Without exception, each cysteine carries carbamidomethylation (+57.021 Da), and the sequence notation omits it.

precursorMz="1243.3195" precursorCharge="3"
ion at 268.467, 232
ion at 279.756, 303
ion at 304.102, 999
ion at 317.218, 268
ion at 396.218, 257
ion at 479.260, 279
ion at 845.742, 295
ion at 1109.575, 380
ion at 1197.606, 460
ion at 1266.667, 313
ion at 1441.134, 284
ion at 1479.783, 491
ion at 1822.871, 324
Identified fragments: y3 317.218; y10 1109.575; y14 1479.783; b11 1197.606
Call: KLDSLTTSFGFPVGAATLVDEVGVDVAK(ac)HVAEDLGK, 0.60; else something else, 0.40
Observed mass: 3726.937 Da

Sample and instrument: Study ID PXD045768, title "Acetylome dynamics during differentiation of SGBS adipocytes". Organism(s): Homo sapiens. Conditions of this sample: strain: SGBS; material: differentiating adipocytes (cells); treatment: adipogenic differentiation; extract: acetyl-lysine immunoaffinity enriched peptides. Proteins were subjected to digestion with trypsin. Source instrument: Q Exactive HF.